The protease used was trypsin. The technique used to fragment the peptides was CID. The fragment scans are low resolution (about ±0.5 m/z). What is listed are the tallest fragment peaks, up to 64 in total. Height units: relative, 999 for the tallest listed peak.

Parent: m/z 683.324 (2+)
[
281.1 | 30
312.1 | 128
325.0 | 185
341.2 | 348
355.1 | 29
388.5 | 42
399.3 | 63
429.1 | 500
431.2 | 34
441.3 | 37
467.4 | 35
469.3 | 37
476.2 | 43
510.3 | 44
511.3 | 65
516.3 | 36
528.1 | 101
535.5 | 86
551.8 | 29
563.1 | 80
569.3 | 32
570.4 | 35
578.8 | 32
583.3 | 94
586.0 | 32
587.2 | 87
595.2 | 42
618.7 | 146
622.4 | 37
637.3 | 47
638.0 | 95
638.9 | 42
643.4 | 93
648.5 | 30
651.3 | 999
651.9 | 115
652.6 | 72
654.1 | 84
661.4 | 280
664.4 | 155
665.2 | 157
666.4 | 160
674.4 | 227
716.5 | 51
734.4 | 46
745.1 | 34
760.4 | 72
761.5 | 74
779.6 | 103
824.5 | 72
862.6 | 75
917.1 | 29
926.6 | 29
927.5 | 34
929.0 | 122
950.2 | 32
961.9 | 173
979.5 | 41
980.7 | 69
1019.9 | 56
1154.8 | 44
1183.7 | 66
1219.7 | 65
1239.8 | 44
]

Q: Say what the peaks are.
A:
388.5 y3
779.6 y6
926.6 y7
528.1 y8++
1183.7 y9
312.1 b3
587.2 b5
734.4 b6
1219.7 b10
583.3 y9-H2O++
569.3 b5-H2O
674.4 parent-H2O++

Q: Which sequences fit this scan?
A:
#1 (-17.03)-QAEQFM(+15.99)EDLKK 99%

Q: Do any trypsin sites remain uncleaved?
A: 1 found, after K10.

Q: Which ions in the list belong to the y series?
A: y3, y6, y7, y8 and y9.